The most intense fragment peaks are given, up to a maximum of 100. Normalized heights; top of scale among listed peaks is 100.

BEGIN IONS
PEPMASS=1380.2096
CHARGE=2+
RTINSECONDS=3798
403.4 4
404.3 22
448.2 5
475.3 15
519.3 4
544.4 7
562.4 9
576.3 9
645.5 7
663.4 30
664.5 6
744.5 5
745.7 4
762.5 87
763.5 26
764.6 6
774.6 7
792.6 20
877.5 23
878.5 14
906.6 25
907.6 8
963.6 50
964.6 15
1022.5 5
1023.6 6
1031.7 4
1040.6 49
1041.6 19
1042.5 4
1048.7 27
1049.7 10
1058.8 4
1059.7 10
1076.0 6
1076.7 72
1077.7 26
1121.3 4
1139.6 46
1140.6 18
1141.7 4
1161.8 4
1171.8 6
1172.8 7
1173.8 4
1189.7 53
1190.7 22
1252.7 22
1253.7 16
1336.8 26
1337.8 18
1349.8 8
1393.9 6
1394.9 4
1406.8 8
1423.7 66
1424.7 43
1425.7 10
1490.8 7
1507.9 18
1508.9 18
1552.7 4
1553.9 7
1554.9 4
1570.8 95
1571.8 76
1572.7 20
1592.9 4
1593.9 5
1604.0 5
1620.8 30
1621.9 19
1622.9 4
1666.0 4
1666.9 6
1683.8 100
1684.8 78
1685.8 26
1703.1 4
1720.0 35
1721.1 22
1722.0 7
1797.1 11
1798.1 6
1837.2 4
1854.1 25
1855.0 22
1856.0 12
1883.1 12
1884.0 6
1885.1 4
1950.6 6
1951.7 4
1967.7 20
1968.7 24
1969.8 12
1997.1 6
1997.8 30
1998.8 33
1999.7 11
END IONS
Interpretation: (itraq8)-VASTENGIIFGNIVYDVSGAASDR - almost certain, 99%
Formula: C113[13C]7H191N32[15N]O41; Calculated monoisotopic mass: 2758.4080 Da; Precursor mass error: -1.2 ppm; Bonds covered: 18 of 23; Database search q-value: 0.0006; Order not shown by the fragments: T4-E5, V17-S18, A21-R24
Interpreted peaks:
m/z 1683.8: y16
m/z 1570.8: y15
m/z 762.5: y8
m/z 1684.8: y16 M+1
m/z 1571.8: y15 M+1
m/z 1076.7: b8
m/z 1423.7: y14
m/z 1189.7: b9
m/z 963.6: b7
m/z 1040.6: y10
m/z 1139.6: y11
m/z 1424.7: y14 M+1
m/z 1720.0: b14
m/z 663.4: y7 or b4
m/z 1620.8: b13
m/z 1048.7: a8
m/z 1077.7: b8 M+1
m/z 763.5: y8 M+1
m/z 1336.8: b10
m/z 906.6: b6
m/z 1854.1: y18
m/z 877.5: y9
m/z 1855.0: y18 M+1
m/z 1721.1: b14 M+1
m/z 1190.7: b9 M+1
m/z 404.3: b1
m/z 1252.7: y12
m/z 792.6: b5
m/z 1041.6: y10 M+1
m/z 1621.9: b13 M+1
m/z 1507.9: b12
m/z 1140.6: y11 M+1
m/z 1508.9: b12 M+1
m/z 1337.8: b10 M+1
m/z 1253.7: y12 M+1
m/z 964.6: b7 M+1
m/z 475.3: b2
m/z 1883.1: b15
m/z 1797.1: y17
m/z 1059.7: b8-NH3
m/z 576.3: y6
m/z 562.4: b3
m/z 907.6: b6 M+1
m/z 1406.8: y14-NH3
m/z 1349.8: y13-NH3
m/z 1553.9: y15-NH3
m/z 1172.8: b9-NH3
m/z 1490.8: b12-NH3
m/z 774.6: b5-H2O
m/z 544.4: b3-H2O
m/z 1884.0: b15 M+1
m/z 1666.9: y16-NH3
m/z 1798.1: y17 M+1
m/z 1023.6: y10-NH3
m/z 1393.9: b11
m/z 1171.8: b9-H2O
m/z 448.2: y4
m/z 1022.5: y10-H2O
m/z 1604.0: b13-NH3
m/z 744.5: y8-H2O
m/z 1058.8: b8-H2O
m/z 1554.9: y15-NH3 M+1
m/z 1703.1: b14-NH3
m/z 1666.0: y16-H2O
m/z 1592.9: a13
m/z 1552.7: y15-H2O
m/z 519.3: y5
m/z 1161.8: a9
m/z 1394.9: b11 M+1
m/z 1173.8: b9-NH3 M+1

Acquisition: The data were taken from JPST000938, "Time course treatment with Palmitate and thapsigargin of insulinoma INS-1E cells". Species of origin: Rattus rattus. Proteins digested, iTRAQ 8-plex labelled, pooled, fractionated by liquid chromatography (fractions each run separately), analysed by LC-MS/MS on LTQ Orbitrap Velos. Sample details: material: INS-1E insulinoma cells; strain: INS-1E. Protease used: trypsin. Fragmentation by CID; spectra measured on LTQ Orbitrap Velos. MS2 resolution: low (0.5 m/z tolerance).